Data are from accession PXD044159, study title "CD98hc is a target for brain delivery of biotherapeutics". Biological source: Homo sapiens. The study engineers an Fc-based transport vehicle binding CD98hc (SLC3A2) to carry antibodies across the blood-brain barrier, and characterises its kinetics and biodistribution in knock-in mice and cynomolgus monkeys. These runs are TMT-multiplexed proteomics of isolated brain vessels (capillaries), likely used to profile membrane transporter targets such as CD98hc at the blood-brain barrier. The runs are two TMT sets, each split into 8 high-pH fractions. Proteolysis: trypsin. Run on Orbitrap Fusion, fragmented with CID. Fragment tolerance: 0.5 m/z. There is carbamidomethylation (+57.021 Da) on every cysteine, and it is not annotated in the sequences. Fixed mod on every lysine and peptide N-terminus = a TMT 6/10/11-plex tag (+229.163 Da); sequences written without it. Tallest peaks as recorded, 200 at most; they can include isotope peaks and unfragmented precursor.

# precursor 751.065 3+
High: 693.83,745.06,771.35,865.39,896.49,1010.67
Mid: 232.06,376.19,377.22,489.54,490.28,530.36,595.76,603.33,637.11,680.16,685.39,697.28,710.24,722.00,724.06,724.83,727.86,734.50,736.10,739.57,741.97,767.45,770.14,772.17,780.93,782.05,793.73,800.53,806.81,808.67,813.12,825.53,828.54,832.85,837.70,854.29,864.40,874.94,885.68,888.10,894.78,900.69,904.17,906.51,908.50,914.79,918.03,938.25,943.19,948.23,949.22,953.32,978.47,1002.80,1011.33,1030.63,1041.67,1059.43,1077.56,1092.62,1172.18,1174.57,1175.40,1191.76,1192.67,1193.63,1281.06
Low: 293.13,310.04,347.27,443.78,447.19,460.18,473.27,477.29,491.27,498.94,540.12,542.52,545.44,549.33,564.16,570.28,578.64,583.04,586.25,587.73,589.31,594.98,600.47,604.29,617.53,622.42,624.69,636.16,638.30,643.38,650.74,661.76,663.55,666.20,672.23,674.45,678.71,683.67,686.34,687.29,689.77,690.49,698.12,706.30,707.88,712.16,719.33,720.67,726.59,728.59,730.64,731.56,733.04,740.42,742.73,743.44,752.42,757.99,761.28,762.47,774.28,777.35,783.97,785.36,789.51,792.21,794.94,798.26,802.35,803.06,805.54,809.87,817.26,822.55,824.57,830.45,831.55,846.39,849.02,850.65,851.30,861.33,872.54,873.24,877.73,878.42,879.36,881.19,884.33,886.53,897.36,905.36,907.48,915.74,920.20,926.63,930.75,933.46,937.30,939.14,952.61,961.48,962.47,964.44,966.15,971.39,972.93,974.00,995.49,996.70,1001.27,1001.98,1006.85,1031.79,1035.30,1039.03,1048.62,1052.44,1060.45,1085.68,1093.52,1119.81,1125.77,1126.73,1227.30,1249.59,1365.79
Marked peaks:
  232.06 y2 +GR
  460.18 y4 +LD
  589.31 y5 +E
  865.39 y7 +LY
  1059.43 y9 +GH
  530.36 y9²⁺
  938.25 y16²⁺
  490.28 b2 +FI
  603.33 b3 +L
  864.40 b5 +FN
  978.47 b6 +N
  1077.56 b7 +V
  1192.67 b8 +D
  1249.59 b9 +G
  693.83 b10²⁺ +H
  896.49 b13²⁺ +LYE
  1010.67 b15²⁺ +LD
  1174.57 y10 or b8-H2O
  745.06 prec-H2O³⁺
  491.27 b2 iso1
  604.29 b3 iso1
  1060.45 y9 iso1
  1193.63 b8 iso1
Putative peptide: FILFNNVDGHLYELDGR
Estimated probability: 0.99
Other possibilities: -
PTMs: only the fixed ones
Chemical formula: C101[13C]4H156N25[15N]O29
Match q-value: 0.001
Neutral mass: 2250.173 Da
Residues the ladder does not order: F4-N5, L11-Y12, L14-D15, G16-R17